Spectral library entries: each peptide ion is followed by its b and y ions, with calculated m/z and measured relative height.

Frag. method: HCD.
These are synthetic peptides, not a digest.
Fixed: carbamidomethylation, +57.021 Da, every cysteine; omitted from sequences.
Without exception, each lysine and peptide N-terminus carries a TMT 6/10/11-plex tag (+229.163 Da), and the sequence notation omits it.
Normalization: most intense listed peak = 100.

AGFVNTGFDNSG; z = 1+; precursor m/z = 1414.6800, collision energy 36
1252.616 | 3 b10
1138.573 | 8 b9
1023.546 | 3 b8
876.478 | 12 b7
819.456 | 10 b6
718.409 | 44 b5
604.366 | 35 b4
505.297 | 100 b3
358.229 | 50 b2
301.207 | 28 b1

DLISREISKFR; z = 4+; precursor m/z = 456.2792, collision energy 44
1143.657 | 1 b8
1008.604 | 1 y6
766.477 | 2 y4
682.914 | 1 y9++
658.397 | 8 b4
626.372 | 1 y8++
571.365 | 19 b3
549.999 | 7 b10+++
528.816 | 2 b7++
504.806 | 12 y6++
500.977 | 5 b9+++
493.307 | 12 y10+++
472.274 | 7 b6++
458.281 | 75 b2
440.284 | 18 y5++
417.917 | 2 y8+++
407.753 | 9 b5++
383.742 | 9 y4++
345.197 | 100 b1
340.226 | 1 y3++
322.187 | 7 y2
175.119 | 39 y1

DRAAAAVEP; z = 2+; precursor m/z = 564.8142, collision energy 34
1013.558 | 14 b8
884.515 | 10 b7
785.447 | 7 b6
784.431 | 2 y8
714.410 | 2 b5
507.283 | 100 b8++
501.298 | 1 b2
442.761 | 20 b7++
393.227 | 11 b6++
357.708 | 1 b5++
345.197 | 3 b1
245.113 | 2 y2
116.071 | 24 y1

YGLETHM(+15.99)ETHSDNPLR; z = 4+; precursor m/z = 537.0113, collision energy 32
1068.507 | 5 y9
939.464 | 5 y8
930.488 | 4 b6
880.891 | 7 b13++
876.902 | 4 y15++
838.417 | 7 y7
823.870 | 4 b12++
793.429 | 48 b5
791.849 | 5 y13++
727.328 | 11 y12++
722.840 | 4 b10++
701.358 | 95 y6
692.382 | 100 b4
676.804 | 21 y11++
654.311 | 21 b9++
619.947 | 4 b14+++
614.326 | 54 y5
608.275 | 36 y10++
603.787 | 29 b8++
587.596 | 25 b13+++
563.339 | 61 b3
549.582 | 25 b12+++
539.265 | 14 b7++
534.757 | 7 y9++
511.240 | 11 b11+++
499.299 | 82 y4
485.221 | 30 y12+++
482.229 | 9 b10+++
470.236 | 32 y8++
465.748 | 29 b6++
450.255 | 38 b2
419.712 | 20 y7++
393.234 | 5 b1
385.256 | 59 y3
351.182 | 4 y6++
288.203 | 5 y2
250.153 | 2 y4++
193.132 | 9 y3++
175.119 | 38 y1

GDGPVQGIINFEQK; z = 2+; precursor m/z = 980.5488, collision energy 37
1584.822 | 3 b13
1558.879 | 12 y12
1501.858 | 4 y11
1456.763 | 8 b12
1404.805 | 3 y10
1327.721 | 6 b11
1305.736 | 10 y9
1180.652 | 16 b10
1177.678 | 23 y8
1120.656 | 6 y7
1066.609 | 20 b9
1007.572 | 29 y6
953.525 | 40 b8
894.488 | 38 y5
840.441 | 49 b7
783.420 | 35 b6
780.445 | 23 y4
655.361 | 35 b5
633.377 | 22 y3
556.293 | 14 b4
504.334 | 38 y2
459.240 | 31 b3
402.219 | 100 b2
376.276 | 42 y1
287.192 | 11 b1

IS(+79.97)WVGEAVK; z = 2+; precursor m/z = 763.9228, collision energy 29
1184.591 | 9 y8
1151.570 | 11 b8
1052.502 | 6 b7
1017.593 | 66 y7
981.464 | 12 b6
852.422 | 8 b5
831.514 | 48 y6
795.400 | 45 b4
732.445 | 100 y5
696.332 | 8 b3
675.424 | 14 y4
546.381 | 47 y3
510.253 | 34 b2
475.344 | 22 y2
376.276 | 75 y1
343.254 | 57 b1

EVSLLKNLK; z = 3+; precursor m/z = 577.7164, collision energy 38
1073.745 | 5 y5
960.661 | 11 y4
771.481 | 31 b5
686.968 | 100 y8++
678.437 | 37 b8++
658.397 | 42 b4
637.434 | 73 y7++
621.895 | 51 b7++
603.403 | 62 y3
593.918 | 30 y6++
564.873 | 55 b6++
545.313 | 44 b3
537.376 | 32 y5++
489.360 | 34 y2
480.834 | 37 y4++
458.281 | 44 b2
376.276 | 82 y1
359.213 | 98 b1

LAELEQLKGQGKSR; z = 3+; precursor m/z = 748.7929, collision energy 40
1331.852 | 5 y8
1218.768 | 10 y7
1035.630 | 36 b13++
1026.603 | 18 b7
951.562 | 25 y13++
916.044 | 10 y12++
913.519 | 26 b6
861.510 | 42 y6
851.522 | 16 y11++
813.485 | 4 b11++
804.489 | 6 y5
794.980 | 10 y10++
785.461 | 46 b5
784.974 | 6 b10++
730.459 | 31 y9++
720.945 | 4 b9++
692.434 | 9 b8++
676.430 | 18 y4
666.430 | 11 y8++
656.418 | 34 b4
619.409 | 4 y3
609.888 | 9 y7++
543.334 | 91 b3
431.259 | 5 y6++
414.291 | 51 b2
343.254 | 100 b1
262.151 | 14 y2
175.119 | 78 y1